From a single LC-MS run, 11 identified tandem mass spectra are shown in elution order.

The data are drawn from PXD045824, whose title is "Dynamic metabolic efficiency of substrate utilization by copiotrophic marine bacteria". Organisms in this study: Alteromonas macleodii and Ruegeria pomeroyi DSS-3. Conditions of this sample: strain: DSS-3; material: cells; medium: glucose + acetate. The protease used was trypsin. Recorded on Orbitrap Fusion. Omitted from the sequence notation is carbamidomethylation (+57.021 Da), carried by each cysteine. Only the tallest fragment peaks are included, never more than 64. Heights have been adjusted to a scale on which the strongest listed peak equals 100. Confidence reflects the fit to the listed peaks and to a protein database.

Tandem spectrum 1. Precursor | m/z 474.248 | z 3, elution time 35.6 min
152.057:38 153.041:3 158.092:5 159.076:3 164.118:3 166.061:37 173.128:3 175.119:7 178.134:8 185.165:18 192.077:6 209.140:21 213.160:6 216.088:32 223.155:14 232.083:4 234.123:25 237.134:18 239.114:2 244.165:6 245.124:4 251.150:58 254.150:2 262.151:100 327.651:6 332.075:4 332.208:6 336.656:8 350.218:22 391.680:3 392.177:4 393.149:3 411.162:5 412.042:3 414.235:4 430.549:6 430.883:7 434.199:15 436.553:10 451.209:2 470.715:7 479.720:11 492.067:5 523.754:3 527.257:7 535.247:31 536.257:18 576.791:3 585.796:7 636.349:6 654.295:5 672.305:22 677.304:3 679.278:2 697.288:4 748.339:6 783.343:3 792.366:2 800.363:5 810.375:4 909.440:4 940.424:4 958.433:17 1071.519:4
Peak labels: y1 +R 175.119, y2 +S 262.151, y4 +GD 434.199, y5 +T 535.247, y6 +H 672.305, y6++ 336.656, y7 +Q 800.363, y8++ +T 451.209, y9 +G 958.433, y9++ 479.720, y10 +I 1071.519, y10++ 536.257, y11++ +V 585.796, y12+++ +H 436.553, b2 +IH 251.150, b3 +V 350.218, y1-NH3 158.092, y2-NH3 245.124, y6-H2O 654.295, y6-H2O++ 327.651, y7-NH3 783.343, y7-H2O++ 391.680, y7-NH3++ 392.177, y9-H2O 940.424, y9-H2O++ 470.715, y10-H2O++ 527.257, y11-H2O++ 576.791, b3-H2O 332.208, a2 223.155, int GT 159.076, int VI-CO 185.165, int HV-CO 209.140, int VI 213.160, int HV 237.134, int HT 239.114, int HTGD 411.162
Peptide matches:
#1 IHVIGTQHTGDSR, probability 99%
Backbone bonds with an ion: 11 of 12; Precursor neutral mass: 1419.722 Da

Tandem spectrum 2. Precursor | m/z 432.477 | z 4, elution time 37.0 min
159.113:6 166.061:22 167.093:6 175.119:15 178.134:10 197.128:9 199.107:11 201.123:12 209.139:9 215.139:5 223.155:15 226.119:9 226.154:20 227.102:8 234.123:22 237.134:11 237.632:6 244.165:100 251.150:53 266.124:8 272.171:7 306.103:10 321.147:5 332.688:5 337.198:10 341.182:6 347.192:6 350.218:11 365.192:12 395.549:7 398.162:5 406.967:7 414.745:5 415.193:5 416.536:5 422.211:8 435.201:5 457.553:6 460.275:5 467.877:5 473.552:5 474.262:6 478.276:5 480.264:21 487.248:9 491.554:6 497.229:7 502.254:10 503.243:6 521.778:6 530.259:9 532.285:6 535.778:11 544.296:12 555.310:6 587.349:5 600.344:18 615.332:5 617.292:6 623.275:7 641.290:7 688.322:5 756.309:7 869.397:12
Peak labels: y2 +PK 244.165, b2 +LH 251.150, b3 +V 350.218, b5 +AG 478.276, b6 +H 615.332, y2-H2O 226.154, y3-H2O 341.182, a2 223.155, int AGH 266.124, int HVAG 365.192, int GNKD 415.193, int PEGNKD 641.290
Peptide matches:
#1 LHVAGHPEGNKDIDPK, probability 90%
Backbone bonds with an ion: 5 of 15; Precursor neutral mass: 1725.879 Da

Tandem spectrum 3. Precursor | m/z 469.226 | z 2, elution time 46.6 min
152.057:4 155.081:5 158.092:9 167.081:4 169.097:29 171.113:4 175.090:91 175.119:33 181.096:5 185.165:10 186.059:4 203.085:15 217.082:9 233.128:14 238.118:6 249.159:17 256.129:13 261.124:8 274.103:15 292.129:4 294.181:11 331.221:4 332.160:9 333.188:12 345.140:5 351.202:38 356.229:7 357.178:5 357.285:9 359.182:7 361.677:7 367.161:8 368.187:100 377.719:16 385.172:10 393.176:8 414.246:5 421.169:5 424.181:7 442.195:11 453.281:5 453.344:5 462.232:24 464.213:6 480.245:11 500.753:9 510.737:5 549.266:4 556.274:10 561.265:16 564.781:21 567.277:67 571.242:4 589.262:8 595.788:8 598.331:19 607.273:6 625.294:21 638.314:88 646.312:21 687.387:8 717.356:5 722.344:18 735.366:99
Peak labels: y2 +FK 294.181, y3 +G 351.202, y4 +E 480.245, y5 +S 567.277, y6 +A 638.314, y7 +P 735.366, y7++ 368.187, b2 +AM 203.085, y4-H2O 462.232, y5-H2O 549.266, y7-H2O 717.356, y7-H2O++ 359.182, a2 175.090, int PA 169.097, int SE 217.082, int PAS-H2O 238.118, int PAS 256.129, int SEG 274.103, int ASEG 345.140, int PASE 385.172, int SEGF 421.169, int PASEG 442.195, int PASEGF 589.262
Peptide matches:
#1 AMPASEGFK, probability 99%
Backbone bonds with an ion: 6 of 8; Precursor neutral mass: 936.437 Da

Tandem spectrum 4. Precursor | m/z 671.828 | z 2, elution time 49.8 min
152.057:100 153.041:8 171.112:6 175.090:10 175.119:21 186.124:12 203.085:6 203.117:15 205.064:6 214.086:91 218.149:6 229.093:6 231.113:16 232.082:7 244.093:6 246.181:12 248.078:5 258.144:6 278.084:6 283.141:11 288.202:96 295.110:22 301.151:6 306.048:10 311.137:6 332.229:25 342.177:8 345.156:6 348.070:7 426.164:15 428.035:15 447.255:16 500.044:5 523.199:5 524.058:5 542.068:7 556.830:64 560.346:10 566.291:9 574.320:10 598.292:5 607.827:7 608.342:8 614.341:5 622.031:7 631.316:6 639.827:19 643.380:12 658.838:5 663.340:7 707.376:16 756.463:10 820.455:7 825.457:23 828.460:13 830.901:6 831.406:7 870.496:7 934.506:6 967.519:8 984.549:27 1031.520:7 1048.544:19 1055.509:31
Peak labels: y3 +GKK 332.229, y4 +D 447.255, y5 +I 560.346, y6 +M[+15.9949] 707.376, y7 +L 820.455, y8 +N 934.506, y9 +N 1048.544, y10++ +M[+15.9949] 598.292, b2 +FM[+15.9949] 295.110, b4 +NN 523.199, y6-CH4SO 643.380, y7-CH4SO 756.463, y9-CH4SO 984.549, y9-NH3 1031.520, y10-CH4SO++ 566.291, b2-CH4SO 231.113, b3-CH4SO 345.156, parent-CH4SO++ 639.827
Peptide matches:
#1 FM[+15.9949]NNLM[+15.9949]IDGKK, probability 90%
Backbone bonds with an ion: 8 of 10; Precursor neutral mass: 1341.641 Da

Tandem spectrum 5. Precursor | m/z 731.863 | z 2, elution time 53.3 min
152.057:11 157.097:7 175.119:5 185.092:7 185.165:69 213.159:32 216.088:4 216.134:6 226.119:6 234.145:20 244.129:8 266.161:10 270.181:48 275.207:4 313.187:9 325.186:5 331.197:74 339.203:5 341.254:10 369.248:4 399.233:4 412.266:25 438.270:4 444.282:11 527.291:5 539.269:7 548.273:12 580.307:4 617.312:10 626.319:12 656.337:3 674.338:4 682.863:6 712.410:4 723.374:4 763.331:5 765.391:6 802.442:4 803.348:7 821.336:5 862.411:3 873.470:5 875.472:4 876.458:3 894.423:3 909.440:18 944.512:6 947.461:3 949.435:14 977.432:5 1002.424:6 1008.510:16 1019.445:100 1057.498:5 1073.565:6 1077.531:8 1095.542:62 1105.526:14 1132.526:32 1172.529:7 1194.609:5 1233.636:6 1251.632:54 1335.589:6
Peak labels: y2 +SK 234.145, y3 +P 331.197, y4 +I 444.282, b3 +RLE 399.233, b5 +SM 617.312, b6 +G 674.338, b9 +ETD 1019.445, b10 +I 1132.526, y2-H2O 216.134, y3-H2O 313.187, b9-NH3 1002.424
Peptide matches:
#1 RLESMGETDIPSK, probability 99%
Backbone bonds with an ion: 6 of 12; Precursor neutral mass: 1461.711 Da

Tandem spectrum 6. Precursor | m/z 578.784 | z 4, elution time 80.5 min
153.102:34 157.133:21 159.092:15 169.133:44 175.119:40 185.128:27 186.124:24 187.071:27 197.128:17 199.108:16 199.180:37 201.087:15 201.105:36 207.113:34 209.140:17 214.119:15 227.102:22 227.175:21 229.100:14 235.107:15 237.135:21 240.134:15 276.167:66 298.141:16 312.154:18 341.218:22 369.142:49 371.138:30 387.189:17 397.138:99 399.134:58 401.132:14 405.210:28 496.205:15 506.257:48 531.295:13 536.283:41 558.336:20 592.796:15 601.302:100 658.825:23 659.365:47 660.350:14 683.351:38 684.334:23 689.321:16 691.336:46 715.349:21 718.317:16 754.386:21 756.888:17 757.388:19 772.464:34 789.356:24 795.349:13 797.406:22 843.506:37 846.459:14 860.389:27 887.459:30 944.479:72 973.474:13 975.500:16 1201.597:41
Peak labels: y7 846.459, y8 +E 975.500, y10 +PE 1201.597, y10++ 601.302, y12++ +PM 715.349, b2 +HV 237.135, b5 +IDA 536.283, b6 +F 683.351, b7 +A 754.386, a2 209.140
Peptide matches:
#1 HVIDAFAEPMPEENGQRPFK, probability 90%
Backbone bonds with an ion: 8 of 19; Precursor neutral mass: 2311.107 Da

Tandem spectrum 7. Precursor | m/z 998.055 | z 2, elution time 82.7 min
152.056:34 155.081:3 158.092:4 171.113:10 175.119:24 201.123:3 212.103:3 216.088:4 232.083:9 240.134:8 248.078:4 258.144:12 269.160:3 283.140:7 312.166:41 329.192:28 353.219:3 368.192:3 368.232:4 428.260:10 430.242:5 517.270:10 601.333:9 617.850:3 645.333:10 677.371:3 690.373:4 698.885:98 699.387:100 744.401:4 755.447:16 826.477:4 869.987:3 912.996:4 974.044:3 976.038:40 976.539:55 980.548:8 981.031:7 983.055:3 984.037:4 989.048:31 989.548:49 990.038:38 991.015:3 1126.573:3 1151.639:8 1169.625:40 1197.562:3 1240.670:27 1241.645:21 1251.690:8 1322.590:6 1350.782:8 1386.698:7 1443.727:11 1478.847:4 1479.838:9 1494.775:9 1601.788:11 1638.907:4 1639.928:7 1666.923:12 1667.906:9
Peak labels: y1 +R 175.119, y3 +PG 329.192, y4 +T 430.242, y5 +S 517.270, y6 +Q 645.333, y7 +V 744.401, y11 1169.625, y12 +A 1240.670, y13++ +R 698.885, y17++ 912.996, b2 +VA 171.113, b3 +S 258.144, b7 755.447, b8 +A 826.477, b12 1251.690, b13 +V 1350.782, b14 +Q 1478.847, b16 +ST 1666.923, y1-NH3 158.092, y3-NH3 312.166, y11-H2O 1151.639, y13-NH3++ 690.373, y14-NH3 1494.775, b3-H2O 240.134, b4-H2O 353.219, b12-NH3++ 617.850, a16 1638.907, parent-H2O++ 989.048, parent-NH3++ 989.548, int PG 155.081, int SL 201.123, int PN 212.103, int APN 283.140, y13++ M+1 699.387
Peptide matches:
#1 VASLLDRAPNLTVQSTPGR, probability 99%
Backbone bonds with an ion: 11 of 18; Precursor neutral mass: 1994.095 Da

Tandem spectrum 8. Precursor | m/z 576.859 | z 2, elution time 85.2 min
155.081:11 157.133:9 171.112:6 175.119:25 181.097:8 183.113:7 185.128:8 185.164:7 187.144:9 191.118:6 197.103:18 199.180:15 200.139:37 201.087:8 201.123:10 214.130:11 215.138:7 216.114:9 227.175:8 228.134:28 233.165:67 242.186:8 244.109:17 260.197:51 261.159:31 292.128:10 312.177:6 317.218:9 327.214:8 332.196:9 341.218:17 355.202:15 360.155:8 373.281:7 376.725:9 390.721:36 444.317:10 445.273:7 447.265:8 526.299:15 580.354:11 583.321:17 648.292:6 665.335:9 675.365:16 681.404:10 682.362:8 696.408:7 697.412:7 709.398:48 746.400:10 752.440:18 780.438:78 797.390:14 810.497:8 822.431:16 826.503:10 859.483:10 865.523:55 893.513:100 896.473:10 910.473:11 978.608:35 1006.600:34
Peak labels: y2 +LK 260.197, y3 +L 373.281, y4 +A 444.317, y8 826.503, b2 +GR 214.130, b3 +L 327.214, b6 +PGV 580.354, b7 +E 709.398, b7++ 355.202, b8 +A 780.438, b8++ 390.721, b9 +L 893.513, b9++ 447.265, b10 +L 1006.600, y2-H2O 242.186, b2-NH3 197.103, a7 681.404, a8 752.440, a9 865.523, a10 978.608
Peptide matches:
#1 GRLPGVEALLK, probability 99%
Backbone bonds with an ion: 7 of 10; Precursor neutral mass: 1151.703 Da
Another precursor seems to contribute: FLAFTEGAAVK (2+), giving b2 261.159, y3 317.218, b3 332.196, y5 445.273, y7 675.365, y8 822.431

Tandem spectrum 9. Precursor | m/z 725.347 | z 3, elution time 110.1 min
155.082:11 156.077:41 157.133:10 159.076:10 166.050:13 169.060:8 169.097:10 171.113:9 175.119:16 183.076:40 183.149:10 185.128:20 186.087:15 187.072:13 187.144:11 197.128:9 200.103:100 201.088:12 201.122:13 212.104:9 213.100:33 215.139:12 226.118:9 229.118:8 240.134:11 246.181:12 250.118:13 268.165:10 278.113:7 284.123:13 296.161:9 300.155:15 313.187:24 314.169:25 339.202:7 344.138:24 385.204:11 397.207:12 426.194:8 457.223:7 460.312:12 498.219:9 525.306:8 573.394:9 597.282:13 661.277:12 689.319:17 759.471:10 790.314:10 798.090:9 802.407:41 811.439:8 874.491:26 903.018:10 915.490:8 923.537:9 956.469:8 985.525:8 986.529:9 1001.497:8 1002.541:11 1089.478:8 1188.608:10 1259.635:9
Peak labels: y1 +H 156.077, y2 +G 213.100, y3 +M 344.138, y4 +I 457.223, y4++ 229.118, y6 +GM[+15.9949] 661.277, y7 +E 790.314, y10 +DAL 1089.478, b2 +AQ 200.103, b3 +L 313.187, y6-CH4SO 597.282, b2-NH3 183.076, b3-NH3 296.161, int DAL 300.155, int LAE 314.169
Peptide matches:
#1 AQLAELAMEKDALEGM[+15.9949]IMGH, probability 90%
Backbone bonds with an ion: 9 of 19; Precursor neutral mass: 2173.019 Da
Another precursor seems to contribute: NYKPADLLADAQDADLTIVK (3+), giving y2 246.181, b2 278.113, y4 460.312, y5 573.394, b7 802.407, y8 874.491, b8 915.490, b9 986.529, y9 1002.541, y11 1188.608

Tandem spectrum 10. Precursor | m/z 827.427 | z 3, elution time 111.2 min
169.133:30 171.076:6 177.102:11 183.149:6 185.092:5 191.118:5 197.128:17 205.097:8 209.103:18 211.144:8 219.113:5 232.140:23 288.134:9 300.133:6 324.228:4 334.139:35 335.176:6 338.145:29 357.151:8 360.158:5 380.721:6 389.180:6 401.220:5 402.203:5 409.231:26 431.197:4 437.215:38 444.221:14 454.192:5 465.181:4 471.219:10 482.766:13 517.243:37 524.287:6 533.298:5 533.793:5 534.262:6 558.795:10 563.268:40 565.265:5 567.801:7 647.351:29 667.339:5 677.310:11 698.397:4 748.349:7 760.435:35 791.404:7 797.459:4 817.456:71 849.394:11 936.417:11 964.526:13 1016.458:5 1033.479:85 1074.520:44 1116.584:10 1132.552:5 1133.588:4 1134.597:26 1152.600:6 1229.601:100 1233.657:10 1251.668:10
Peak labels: y3 +GMK 335.176, y5 +PM 563.268, y6 +N 677.310, y7 +A 748.349, y8 +T 849.394, y10 +PS 1033.479, y10++ 517.243, y11 +V 1132.552, y12 +P 1229.601, b2 +AH 209.103, b3 +E 338.145, b4 +V 437.215, b4++ 219.113, b5 +P 534.262, b6 +I 647.351, b7 +I 760.435, b7++ 380.721, b8 +G 817.456, b8++ 409.231, b9 +F 964.526, b9++ 482.766, b11 +TS 1152.600, b12 +V 1251.668, y10-NH3 1016.458, b10-H2O++ 524.287, b11-H2O 1134.597, b11-H2O++ 567.801, b12-H2O 1233.657, int VP-CO 169.133, int GF-CO 177.102, int PI-CO 183.149, int PS 185.092, int VP 197.128, int GF 205.097, int PI 211.144, int PII 324.228, int PSTAN 471.219
Peptide matches:
#1 AHEVPIIGFTSVPVPSTANPMGMK, probability 99%
Backbone bonds with an ion: 17 of 23; Precursor neutral mass: 2479.259 Da

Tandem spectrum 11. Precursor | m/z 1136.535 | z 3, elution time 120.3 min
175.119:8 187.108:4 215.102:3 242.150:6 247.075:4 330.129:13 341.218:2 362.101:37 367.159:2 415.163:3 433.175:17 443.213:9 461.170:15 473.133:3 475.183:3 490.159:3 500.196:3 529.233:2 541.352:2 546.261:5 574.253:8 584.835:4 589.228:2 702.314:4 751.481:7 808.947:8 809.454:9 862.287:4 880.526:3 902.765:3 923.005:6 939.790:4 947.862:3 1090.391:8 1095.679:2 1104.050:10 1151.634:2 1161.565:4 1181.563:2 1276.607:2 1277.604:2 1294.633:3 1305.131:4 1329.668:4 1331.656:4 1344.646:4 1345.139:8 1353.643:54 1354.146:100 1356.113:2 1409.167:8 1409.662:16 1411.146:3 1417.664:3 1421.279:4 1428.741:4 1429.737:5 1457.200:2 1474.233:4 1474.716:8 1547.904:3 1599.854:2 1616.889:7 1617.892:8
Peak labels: y1 +R 175.119, y4 +PIR 541.352, y10++ 584.835, y14 1616.889, y14++ 808.947, y16++ +LD 923.005, y19++ +CSD 1104.050, y20++ +D 1161.565, y22++ +TE 1276.607, y23++ +G 1305.131, y24++ +P 1353.643, y25++ +Q 1417.664, y26++ +L 1474.233, b2 +MD 247.075, b3 +D 362.101, b4 +V 461.170, b5 +L 574.253, b6 +Q 702.314, y10-NH3 1151.634, y14-NH3 1599.854, y24-H2O++ 1344.646, y24-NH3++ 1345.139, y25-NH3++ 1409.167, a4 433.175, a5 546.261, int DV-CO 187.108, int DV 215.102, int LQ 242.150, int DDV 330.129, int VLQ 341.218, int DDVL 443.213, int PGTED 500.196, y14++ M+1 809.454, y24++ M+1 1354.146, y25-NH3++ M+1 1409.662, y14 M+1 1617.892
Peptide matches:
#1 MDDVLQPGTEDCSDLDLSFTPATNLMPIRR, probability 90%
Backbone bonds with an ion: 14 of 29; Precursor neutral mass: 3406.583 Da